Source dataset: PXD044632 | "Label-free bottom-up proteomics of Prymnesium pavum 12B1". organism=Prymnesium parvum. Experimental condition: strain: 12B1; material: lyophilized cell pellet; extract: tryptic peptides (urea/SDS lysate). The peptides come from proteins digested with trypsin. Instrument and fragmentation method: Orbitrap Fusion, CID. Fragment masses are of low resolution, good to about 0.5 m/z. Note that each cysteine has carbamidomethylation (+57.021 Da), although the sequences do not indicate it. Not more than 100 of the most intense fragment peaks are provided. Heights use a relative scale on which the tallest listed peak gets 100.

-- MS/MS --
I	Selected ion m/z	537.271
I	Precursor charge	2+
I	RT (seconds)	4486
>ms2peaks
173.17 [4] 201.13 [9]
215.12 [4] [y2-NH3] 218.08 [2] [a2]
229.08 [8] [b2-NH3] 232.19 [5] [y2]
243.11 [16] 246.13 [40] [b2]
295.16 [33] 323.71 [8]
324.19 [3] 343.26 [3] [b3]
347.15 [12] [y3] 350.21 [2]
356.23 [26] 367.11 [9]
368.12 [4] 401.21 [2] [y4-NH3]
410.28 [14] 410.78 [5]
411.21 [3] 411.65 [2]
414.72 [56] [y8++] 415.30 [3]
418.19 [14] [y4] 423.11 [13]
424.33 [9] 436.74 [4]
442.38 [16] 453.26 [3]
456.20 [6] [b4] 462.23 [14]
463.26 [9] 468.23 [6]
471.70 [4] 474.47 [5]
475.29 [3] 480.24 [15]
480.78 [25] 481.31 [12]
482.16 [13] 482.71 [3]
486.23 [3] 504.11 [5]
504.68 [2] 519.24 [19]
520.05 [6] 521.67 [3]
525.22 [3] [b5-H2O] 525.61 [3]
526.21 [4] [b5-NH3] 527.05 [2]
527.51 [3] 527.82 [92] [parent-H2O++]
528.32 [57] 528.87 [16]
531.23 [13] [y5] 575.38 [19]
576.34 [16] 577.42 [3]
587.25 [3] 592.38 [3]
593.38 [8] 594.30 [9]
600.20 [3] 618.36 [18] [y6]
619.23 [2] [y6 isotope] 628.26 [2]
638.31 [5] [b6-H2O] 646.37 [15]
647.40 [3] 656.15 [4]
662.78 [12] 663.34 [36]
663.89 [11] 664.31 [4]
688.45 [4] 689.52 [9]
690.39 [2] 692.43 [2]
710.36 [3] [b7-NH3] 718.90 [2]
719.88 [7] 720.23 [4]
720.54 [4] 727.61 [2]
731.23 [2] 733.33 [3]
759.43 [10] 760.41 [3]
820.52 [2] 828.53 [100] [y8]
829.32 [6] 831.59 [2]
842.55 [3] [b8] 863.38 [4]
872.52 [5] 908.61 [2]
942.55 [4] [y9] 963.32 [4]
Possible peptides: {"MNPLSLADGR": 0.99}
Modified residues: none | Formula: C44H76N14O15S | Cleavages seen: 8 of 9 | Protein: Methyltransferase domain-containing protein (AB1Y20_014994, A0AB34K033) | Protein's organism: Prymnesium parvum | Order not shown by the fragments: G9-R10